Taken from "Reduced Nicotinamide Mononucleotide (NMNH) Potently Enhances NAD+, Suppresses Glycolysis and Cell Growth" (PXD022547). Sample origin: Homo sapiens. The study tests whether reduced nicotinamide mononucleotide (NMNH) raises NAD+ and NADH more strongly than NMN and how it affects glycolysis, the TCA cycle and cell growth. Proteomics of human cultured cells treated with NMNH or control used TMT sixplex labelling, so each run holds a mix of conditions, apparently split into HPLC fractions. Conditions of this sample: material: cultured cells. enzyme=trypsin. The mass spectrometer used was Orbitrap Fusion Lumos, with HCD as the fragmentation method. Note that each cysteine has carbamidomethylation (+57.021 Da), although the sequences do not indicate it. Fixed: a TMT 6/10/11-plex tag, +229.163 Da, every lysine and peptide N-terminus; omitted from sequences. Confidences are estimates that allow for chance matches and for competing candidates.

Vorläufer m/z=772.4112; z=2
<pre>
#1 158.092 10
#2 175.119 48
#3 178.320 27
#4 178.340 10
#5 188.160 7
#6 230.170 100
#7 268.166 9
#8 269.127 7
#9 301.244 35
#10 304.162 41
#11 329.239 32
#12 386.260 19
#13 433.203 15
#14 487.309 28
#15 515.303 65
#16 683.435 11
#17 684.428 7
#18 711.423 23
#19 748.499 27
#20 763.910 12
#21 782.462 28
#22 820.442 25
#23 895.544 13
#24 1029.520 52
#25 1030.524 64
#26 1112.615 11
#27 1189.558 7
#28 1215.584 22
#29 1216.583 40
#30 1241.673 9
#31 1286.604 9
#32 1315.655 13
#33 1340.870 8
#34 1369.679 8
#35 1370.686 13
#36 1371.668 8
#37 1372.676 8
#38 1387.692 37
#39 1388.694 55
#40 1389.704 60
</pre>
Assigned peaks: y1-NH3 158.09; y1 175.12; cleaved tag 230.17; int(PVA) 268.17; a1 301.24; y2 304.16; b1 329.24; b2 386.26; y3 433.20; a3 487.31; b3 515.30; b5 711.42; b6 782.46; b7 895.54; y9 1029.52; y9 13C 1030.52; y11 1215.58
Candidates, best first:
#1 VGEPVALSEEER (very high, 99%)
Calculated monoisotopic mass: 1542.8092 Da | Bonds covered: 9 of 11 | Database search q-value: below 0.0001 | Protein match: Splicing factor 3B subunit 2 (SF3B2, Q13435) | Species: Homo sapiens | Residues the ladder does not order: P4-V5, S8-E9